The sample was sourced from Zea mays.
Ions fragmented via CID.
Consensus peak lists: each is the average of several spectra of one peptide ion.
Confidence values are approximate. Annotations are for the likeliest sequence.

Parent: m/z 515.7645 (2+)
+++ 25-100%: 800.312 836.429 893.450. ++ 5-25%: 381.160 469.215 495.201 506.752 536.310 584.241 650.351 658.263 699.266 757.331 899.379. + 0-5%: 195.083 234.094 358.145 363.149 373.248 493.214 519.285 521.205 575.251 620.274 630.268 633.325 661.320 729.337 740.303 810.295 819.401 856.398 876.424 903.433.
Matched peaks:
y3 373.248
y4 536.310
y5 650.351
y6 836.429
y7 893.450
b2 195.083
b3 381.160
b4 495.201
b5 658.263
b6 757.331
b7 856.398
y4-NH3 519.285
y5-NH3 633.325
y6-NH3 819.401
y7-NH3 876.424
b3-H2O 363.149
b6-NH3 740.303
a5 630.268
a6 729.337
precursor-H2O 2+ 506.752
int(GWN) 358.145
int(GWNY) 521.205
Interpretation: HGWNYVVR [confident]
Elemental formula: C48H67N15O11
Backbone bonds with an ion: 7 of 7